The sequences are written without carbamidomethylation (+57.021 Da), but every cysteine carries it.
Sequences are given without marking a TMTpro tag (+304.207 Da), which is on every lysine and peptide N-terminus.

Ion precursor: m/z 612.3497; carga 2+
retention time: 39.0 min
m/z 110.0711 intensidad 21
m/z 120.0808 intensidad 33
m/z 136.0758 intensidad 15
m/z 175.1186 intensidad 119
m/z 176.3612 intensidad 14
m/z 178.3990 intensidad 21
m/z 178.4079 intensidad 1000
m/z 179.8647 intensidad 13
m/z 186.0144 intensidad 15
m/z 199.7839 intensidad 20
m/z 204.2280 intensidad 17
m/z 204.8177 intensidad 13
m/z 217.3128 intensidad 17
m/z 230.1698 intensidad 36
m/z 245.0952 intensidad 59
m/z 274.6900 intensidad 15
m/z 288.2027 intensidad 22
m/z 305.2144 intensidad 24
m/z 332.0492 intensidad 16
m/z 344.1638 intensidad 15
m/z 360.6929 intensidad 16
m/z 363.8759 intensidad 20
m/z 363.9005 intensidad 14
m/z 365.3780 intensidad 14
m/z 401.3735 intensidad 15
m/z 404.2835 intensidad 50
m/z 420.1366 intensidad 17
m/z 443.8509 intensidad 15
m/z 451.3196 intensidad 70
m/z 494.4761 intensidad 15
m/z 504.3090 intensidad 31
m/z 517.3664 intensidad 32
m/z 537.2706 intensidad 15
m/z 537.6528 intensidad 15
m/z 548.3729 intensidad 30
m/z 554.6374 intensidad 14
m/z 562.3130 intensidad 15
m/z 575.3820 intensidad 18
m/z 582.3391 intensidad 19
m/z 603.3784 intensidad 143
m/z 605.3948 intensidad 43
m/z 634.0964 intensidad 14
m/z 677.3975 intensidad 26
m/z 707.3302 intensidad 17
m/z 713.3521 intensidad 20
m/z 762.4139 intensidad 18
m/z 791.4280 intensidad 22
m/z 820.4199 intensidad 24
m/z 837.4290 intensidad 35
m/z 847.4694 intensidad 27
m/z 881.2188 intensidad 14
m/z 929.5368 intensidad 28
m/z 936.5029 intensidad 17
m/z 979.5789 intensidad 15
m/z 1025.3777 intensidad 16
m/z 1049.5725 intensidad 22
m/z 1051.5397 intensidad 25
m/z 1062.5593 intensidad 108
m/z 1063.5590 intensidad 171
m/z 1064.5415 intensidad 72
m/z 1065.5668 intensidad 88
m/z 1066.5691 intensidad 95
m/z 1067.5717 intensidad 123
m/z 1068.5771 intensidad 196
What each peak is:
mz,ion
175.1186,y1
288.2027,y2
707.3302,y5
820.4199,y6
404.2835,b1
517.3664,b2
677.3975,b3
837.4290,b4
936.5029,b5
1049.5725,b6
305.2144,tag ion
Match: VLCCVLR 75% or another sequence or form 25%
Observed mass: 1222.685 Da

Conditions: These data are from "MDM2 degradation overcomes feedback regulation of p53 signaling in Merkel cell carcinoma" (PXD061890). Biological source: Homo sapiens. Proteins were subjected to digestion with trypsin. Run on Orbitrap Fusion Lumos, fragmented with HCD.